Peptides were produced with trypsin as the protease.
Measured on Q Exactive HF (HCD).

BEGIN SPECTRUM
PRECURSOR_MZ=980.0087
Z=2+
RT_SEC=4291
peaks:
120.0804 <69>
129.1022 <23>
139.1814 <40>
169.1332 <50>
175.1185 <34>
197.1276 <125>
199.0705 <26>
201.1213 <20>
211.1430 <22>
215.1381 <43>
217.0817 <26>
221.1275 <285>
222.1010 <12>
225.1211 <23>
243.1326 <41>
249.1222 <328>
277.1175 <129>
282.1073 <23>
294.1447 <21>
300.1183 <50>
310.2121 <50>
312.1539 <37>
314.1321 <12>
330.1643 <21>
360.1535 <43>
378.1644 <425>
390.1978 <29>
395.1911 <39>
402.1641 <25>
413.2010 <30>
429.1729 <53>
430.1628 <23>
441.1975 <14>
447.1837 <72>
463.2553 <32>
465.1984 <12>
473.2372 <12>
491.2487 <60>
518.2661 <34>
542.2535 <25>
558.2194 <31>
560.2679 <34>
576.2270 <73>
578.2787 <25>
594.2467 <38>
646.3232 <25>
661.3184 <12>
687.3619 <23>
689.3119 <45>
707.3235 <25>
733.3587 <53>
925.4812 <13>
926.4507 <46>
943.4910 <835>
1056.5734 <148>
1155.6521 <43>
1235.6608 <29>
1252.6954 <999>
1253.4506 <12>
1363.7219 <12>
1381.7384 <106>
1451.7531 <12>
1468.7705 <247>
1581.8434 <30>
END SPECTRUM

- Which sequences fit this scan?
  1) TFEISEPVIPLSQSQQR | 99%

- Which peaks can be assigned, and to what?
  120.0804 -> immonium F; 169.1332 -> PV-CO internal; 175.1185 -> y_1; 197.1276 -> PV internal; 199.0705 -> SE-H2O internal; 201.1213 -> IS internal; 211.1430 -> IP internal; 215.1381 -> EI-CO internal; 217.0817 -> SE internal; 221.1275 -> a_2; 225.1211 -> EI-H2O internal; 243.1326 -> EI internal; 249.1222 -> b_2; 277.1175 -> FE internal; 310.2121 -> PVI internal; 312.1539 -> EIS-H2O internal; 314.1321 -> SEP internal; 330.1643 -> EIS internal; 360.1535 -> b_3-H2O; 378.1644 -> b_3; 390.1978 -> FEI internal; 413.2010 -> SEPV internal; 463.2553 -> a_4; 473.2372 -> b_4-H2O; 491.2487 -> b_4; 518.2661 -> y_4; 560.2679 -> b_5-H2O; 578.2787 -> b_5; 646.3232 -> y_5; 689.3119 -> b_6-H2O; 707.3235 -> b_6; 733.3587 -> y_6; 925.4812 -> y_8-H2O; 943.4910 -> y_8; 1056.5734 -> y_9; 1155.6521 -> y_10; 1235.6608 -> y_11-NH3; 1252.6954 -> y_11; 1363.7219 -> y_12-H2O; 1381.7384 -> y_12; 1451.7531 -> y_13-NH3; 1468.7705 -> y_13; 1581.8434 -> y_14